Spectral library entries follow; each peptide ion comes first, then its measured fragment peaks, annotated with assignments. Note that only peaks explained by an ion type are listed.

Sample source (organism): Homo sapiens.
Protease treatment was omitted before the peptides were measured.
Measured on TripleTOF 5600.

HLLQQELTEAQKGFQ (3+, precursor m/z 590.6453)
110.075 | 404 a1
251.149 | 483 b2
346.227 | 999 b3-18
364.231 | 440 b3
479.258 | 830 y4
492.299 | 584 b4
607.325 | 322 y5
620.350 | 323 b5
678.358 | 383 y6
732.368 | 343 b6-17
749.396 | 479 b6
807.398 | 316 y7
812.421 | 355 b14^2
862.486 | 398 b7
908.455 | 544 y8
945.530 | 367 b8-18
1623.826 | 459 b14
Estimated confidence: 99%

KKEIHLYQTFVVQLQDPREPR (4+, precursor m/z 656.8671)
110.073 | 249 imm. H
120.082 | 256 imm. F
129.103 | 366 b2^2
136.075 | 362 imm. Y
223.158 | 151 IH-28 internal
228.133 | 154 VQ internal
251.150 | 283 IH internal
254.159 | 288 y2-18
255.140 | 131 y2-17
272.171 | 999 y2
327.689 | 682 y5^2
380.198 | 214 y9^3
383.200 | 225 y3-18
493.280 | 118 EIHL internal
497.251 | 183 y8-17^2
636.375 | 128 b5
637.342 | 223 y5-17
654.368 | 551 y5
749.455 | 116 b6
912.521 | 95 b7
1040.584 | 84 b8
1141.615 | 180 b9
1237.662 | 250 y10
1336.748 | 135 y11
1483.792 | 98 y12
1486.810 | 90 b12
1584.843 | 215 y13
1712.916 | 117 y14
2624.452 | 409 precursor
Estimated confidence: 99%